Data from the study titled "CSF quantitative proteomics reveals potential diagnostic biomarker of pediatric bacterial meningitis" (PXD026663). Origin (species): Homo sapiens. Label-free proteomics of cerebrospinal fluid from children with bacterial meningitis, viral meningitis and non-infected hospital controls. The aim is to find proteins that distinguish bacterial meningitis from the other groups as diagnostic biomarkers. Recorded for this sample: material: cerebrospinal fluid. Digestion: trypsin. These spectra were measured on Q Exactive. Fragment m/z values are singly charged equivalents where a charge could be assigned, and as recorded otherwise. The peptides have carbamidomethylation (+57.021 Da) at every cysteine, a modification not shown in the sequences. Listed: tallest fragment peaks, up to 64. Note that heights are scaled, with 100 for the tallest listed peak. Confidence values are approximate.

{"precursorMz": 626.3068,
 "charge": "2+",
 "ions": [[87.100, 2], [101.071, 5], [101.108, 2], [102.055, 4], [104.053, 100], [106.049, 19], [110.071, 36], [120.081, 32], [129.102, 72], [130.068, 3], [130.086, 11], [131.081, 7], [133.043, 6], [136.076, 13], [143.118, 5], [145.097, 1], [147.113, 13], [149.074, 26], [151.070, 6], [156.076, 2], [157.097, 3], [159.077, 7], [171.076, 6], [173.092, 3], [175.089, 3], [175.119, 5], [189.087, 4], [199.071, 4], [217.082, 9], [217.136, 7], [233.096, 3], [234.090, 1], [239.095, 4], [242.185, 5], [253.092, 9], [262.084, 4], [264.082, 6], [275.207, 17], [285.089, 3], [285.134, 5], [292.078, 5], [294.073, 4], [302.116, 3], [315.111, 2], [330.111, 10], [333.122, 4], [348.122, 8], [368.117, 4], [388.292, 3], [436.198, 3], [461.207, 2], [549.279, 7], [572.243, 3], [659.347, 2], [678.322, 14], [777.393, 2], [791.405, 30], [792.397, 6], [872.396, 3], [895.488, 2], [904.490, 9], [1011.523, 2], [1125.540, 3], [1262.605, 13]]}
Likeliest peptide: N[+0.9840]TMILEICTR (prob. 98%)
Molecular formula: C51H90N14O18S2 | Calculated monoisotopic mass: 1250.5999 Da | Error: -0.7 ppm | Bonds covered: 7 of 9 | Source protein: Complement C3 (C3, P01024) | Residues: 1382-1391 | Organism: Homo sapiens | Residues whose order the peaks leave open: N1-T2, C8-T9
Labelled peaks: 175.119 (y_1+); 436.198 (y_3+); 549.279 (y_4+); 678.322 (y_5+); 791.405 (y_6+); 904.490 (y_7+); 217.082 (b_2+); 348.122 (b_3+); 461.207 (b_4+); 199.071 (b_2-H2O+); 330.111 (b_3-H2O+); 189.087 (a_2+); 102.055 (imm E); 104.053 (imm M); 133.043 (imm C(cam))